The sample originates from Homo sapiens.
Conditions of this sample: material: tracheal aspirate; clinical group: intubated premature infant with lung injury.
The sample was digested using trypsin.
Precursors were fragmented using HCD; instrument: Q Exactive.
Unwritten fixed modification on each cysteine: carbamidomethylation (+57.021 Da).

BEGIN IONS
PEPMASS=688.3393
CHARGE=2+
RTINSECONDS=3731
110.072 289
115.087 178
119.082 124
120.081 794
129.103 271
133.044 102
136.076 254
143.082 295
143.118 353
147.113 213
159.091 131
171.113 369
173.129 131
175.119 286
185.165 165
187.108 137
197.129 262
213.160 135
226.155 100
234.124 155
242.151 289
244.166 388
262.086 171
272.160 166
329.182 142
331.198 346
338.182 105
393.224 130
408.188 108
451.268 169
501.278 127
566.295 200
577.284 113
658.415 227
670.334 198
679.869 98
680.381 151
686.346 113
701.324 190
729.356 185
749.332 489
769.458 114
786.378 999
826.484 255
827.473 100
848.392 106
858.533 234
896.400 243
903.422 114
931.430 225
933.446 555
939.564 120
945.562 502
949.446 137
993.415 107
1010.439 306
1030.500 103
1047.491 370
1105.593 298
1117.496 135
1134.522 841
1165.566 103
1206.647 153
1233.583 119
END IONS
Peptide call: AAVSNFGYDLYR
Chance of being right: 99%
Modified residues: none | Molecular formula: C63H90N16O19 | Calculated mass: 1374.6568 Da | Precursor error: +5.3 ppm | Cleavages seen: 10 of 11 | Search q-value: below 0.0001 | Neutral mass: 1374.664 Da
Peak identities: {"a2": 115.087, "F immonium": 120.081, "Y immonium": 136.076, "b2": 143.082, "y1": 175.119, "b3": 242.151, "b4": 329.182, "y2": 338.182, "y3": 451.268, "y4": 566.295, "y5": 729.356, "y6": 786.378, "y7": 933.446, "y8": 1047.491, "y9-NH3": 1117.496, "y9": 1134.522, "y10": 1233.583}